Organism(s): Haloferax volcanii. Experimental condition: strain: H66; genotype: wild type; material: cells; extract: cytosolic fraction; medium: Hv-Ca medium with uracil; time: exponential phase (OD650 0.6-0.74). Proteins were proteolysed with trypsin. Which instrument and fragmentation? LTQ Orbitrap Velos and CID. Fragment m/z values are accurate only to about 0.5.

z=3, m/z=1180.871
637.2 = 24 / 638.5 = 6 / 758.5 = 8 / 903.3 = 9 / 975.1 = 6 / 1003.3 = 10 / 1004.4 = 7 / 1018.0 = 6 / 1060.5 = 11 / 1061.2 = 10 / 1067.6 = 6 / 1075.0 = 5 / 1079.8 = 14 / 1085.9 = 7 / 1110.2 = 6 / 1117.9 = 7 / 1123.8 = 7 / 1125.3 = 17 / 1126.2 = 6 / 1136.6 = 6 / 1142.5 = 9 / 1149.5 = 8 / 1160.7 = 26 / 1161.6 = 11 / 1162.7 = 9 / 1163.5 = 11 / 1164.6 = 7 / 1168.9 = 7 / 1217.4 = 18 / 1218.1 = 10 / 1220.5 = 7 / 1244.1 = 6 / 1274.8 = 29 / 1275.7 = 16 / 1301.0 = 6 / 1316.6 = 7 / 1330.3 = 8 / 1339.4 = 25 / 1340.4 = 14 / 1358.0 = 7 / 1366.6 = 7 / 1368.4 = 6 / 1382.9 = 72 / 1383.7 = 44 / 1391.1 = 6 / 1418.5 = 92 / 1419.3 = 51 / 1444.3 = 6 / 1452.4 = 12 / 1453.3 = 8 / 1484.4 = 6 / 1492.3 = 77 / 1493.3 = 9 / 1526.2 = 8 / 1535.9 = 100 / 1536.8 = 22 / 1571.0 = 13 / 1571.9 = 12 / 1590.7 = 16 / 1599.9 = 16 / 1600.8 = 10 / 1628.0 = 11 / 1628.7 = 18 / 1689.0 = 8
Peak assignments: 637.2 (y5) | 758.5 (b9-H2O) | 1003.3 (y18^2) | 1061.2 (y19^2) | 1085.9 (y31^3) | 1110.2 (b22-H2O^2) | 1123.8 (y32^3) | 1136.6 (y10) | 1217.4 (y22^2) | 1220.5 (b13) | 1366.6 (b27^2) | 1382.9 (y25^2) | 1418.5 (y26^2) | 1452.4 (b29^2) | 1492.3 (y27^2) | 1535.9 (y28^2) | 1571.0 (y29^2) | 1590.7 (y30-H2O^2) | 1599.9 (y30^2) | 1628.7 (y31^2) | 1689.0 (b33-H2O^2)
Peptide call: DGLGGASFASEDLAEDAETEDRPAVQ(deam)VGDPYTEK 0.70; DGLGGASFASEDLAEDAETEDRPAVQVGDPYTEK isolated at M+1 0.10